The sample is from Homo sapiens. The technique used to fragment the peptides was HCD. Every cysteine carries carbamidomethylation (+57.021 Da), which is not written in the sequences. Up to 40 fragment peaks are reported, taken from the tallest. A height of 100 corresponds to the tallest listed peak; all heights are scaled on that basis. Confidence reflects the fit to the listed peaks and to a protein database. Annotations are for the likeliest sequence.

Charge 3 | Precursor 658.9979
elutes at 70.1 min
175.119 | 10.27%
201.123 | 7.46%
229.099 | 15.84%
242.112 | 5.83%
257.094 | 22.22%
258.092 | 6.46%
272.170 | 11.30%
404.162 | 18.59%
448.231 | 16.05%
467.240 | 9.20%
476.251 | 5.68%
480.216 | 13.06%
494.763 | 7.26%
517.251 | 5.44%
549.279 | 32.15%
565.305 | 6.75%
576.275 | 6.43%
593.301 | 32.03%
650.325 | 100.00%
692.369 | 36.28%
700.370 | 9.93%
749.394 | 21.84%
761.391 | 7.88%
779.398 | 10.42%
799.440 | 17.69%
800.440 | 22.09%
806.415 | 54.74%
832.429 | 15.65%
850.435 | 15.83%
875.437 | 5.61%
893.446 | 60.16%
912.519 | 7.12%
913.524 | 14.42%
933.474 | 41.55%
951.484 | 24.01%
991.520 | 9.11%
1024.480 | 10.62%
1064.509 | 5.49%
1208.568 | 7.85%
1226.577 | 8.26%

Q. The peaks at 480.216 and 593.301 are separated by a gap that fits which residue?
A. Observed difference: 113.085. Matching residue: leucine or isoleucine (L/I). Residue mass: 113.084.

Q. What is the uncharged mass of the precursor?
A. That works out to 1973.972 Da: (m/z − 1.00728) × 3.

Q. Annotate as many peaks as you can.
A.
y1 175.119
y3 448.231
y4 549.279
y5 650.325
y6 749.394
y7 806.415
y8 893.446
y9 1024.480
b4 480.216
b5 593.301
b6 692.369
b7 779.398
b8 850.435
b9 951.484
b12 1226.577
y8-H2O 875.437
b5-NH3 576.275
b7-H2O 761.391
b8-H2O 832.429
b9-H2O 933.474
b9-H2O^2+ 467.240
b10-H2O 1064.509
b12-H2O 1208.568
a2 201.123
a5 565.305

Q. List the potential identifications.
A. DLNHLVSATMSGVTTCLR (almost certain)

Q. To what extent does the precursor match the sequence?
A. +2.8 ppm, based on a calculated m/z of 658.9960.

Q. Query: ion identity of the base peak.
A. m/z 650.325 is identified as y5, representing the last 5 residues (TTCLR), charge 1+.

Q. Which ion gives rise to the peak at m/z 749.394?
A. The annotation at m/z 749.394 is y6, which stands for the last 6 residues (VTTCLR), charge 1+.

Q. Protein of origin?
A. Tubulin beta-4A chain (TUBB4A, P04350), residues 224 to 241 (other genes whose proteins hold it: 6).